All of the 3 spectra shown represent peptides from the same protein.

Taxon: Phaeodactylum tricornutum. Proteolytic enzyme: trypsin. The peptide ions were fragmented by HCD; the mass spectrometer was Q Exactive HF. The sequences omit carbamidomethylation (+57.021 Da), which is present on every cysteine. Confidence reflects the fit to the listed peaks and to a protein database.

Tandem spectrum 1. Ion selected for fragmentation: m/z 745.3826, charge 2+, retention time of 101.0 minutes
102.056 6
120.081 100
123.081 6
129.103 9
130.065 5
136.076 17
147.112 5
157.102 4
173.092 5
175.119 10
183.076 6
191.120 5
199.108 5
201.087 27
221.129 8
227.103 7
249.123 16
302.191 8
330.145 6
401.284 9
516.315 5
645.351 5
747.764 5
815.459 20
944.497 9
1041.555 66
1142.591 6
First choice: EAFTPEAVEDLLR
Certainty: 99%
Ion assignments: 102.056 is a1, 120.081 is imm F, 173.092 is a2, 175.119 is y1, 183.076 is b2-H2O, 199.108 is int(TP), 201.087 is b2, 221.129 is int(FT-CO), 227.103 is int(PE), 249.123 is int(FT), 330.145 is b3-H2O, 401.284 is y3, 516.315 is y4, 645.351 is y5, 815.459 is y7, 944.497 is y8, 1041.555 is y9, 1142.591 is y10

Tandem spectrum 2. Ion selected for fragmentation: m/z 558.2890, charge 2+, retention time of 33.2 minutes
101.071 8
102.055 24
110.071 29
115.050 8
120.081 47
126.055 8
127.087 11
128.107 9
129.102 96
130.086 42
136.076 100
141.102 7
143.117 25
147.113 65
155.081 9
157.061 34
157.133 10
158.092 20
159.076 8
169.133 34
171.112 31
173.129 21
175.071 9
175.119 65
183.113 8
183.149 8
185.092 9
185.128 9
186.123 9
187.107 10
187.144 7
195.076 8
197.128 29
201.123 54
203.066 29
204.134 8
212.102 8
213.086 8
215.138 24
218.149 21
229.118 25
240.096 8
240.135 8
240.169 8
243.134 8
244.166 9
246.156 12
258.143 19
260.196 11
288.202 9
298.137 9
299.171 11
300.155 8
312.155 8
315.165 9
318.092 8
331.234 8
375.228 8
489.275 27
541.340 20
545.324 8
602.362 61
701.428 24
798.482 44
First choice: SDDPVINSIR
Certainty: 99%
Ion assignments: 158.092 is y1-NH3, 175.071 is a2, 175.119 is y1, 203.066 is b2, 288.202 is y2, 312.155 is int(DPV), 315.165 is int(INS), 318.092 is b3, 489.275 is y4, 602.362 is y5, 701.428 is y6, 798.482 is y7

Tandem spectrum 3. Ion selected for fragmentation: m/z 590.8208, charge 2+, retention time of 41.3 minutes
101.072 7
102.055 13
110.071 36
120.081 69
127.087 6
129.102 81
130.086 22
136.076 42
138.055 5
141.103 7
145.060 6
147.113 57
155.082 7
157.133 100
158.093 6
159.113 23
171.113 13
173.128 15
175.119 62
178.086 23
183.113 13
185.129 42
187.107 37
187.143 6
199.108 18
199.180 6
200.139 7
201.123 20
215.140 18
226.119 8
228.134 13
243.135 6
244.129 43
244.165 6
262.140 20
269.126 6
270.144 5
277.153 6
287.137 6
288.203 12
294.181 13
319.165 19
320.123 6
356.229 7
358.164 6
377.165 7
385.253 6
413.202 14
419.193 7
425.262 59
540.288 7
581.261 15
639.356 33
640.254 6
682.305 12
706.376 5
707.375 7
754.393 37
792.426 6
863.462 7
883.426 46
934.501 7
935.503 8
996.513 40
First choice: AIIEDVDHLR
Certainty: 99%
Ion assignments: 102.055 is imm E, 110.071 is imm H, 157.133 is a2, 158.093 is y1-NH3, 175.119 is y1, 185.129 is b2, 288.203 is y2, 425.262 is y3, 540.288 is y4, 639.356 is y5, 754.393 is y6, 883.426 is y7, 996.513 is y8
Looks chimeric with: SGVAAGDFVQVK/2 at m/z 589.31, with 145.060 is b2, 147.113 is y1, 244.129 is b3, 792.426 is y7, 863.462 is y8, 934.501 is y9

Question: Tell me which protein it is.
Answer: AP-2 complex subunit alpha (AP1alpha, B7FY75).

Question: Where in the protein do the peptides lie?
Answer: SDDPVINSIR (137-146), EAFTPEAVEDLLR (644-656), AIIEDVDHLR (810-819).

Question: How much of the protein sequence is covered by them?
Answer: In residues: 33 of 1019, or 3%.